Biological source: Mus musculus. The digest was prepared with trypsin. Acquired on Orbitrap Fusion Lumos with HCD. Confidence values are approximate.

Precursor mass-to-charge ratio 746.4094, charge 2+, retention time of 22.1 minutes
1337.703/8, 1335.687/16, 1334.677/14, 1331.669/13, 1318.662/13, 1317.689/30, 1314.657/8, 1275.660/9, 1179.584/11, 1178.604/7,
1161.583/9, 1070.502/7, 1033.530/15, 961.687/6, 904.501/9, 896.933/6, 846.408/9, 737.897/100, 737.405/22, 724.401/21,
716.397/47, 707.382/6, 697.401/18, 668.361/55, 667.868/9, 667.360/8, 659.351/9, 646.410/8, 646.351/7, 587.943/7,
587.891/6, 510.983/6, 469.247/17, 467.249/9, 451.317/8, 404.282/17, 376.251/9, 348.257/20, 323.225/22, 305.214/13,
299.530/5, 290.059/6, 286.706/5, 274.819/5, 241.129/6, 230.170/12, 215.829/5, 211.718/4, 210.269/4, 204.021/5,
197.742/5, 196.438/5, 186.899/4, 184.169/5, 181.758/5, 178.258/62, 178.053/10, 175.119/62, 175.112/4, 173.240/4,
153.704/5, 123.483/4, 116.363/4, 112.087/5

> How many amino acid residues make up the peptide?
Its length is 9 residues.

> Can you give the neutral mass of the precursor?
1490.804 Da, from (m/z − 1.00728) × 2.

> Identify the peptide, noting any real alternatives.
[TMTpro]-VLEEEEQRR
Certainty: 0.95

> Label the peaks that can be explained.
precursor-NH3²⁺ at 737.897 | y1 at 175.119 | b8 at 1317.689 | precursor-H2O²⁺ at 737.405 | b1 at 404.282 | b6 at 1033.530 | cleaved tag at 305.214 | b5 at 904.501 | b7 at 1161.583 | y6 at 846.408 | b8²⁺ at 659.351 | b3 at 646.410 | y8-H2O at 1070.502 | immonium R-NH3 at 112.087

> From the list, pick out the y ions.
y1 and y6.

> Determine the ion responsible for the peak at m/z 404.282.
The m/z 404.282 peak is b1, meaning the first residue (V), charge 1+.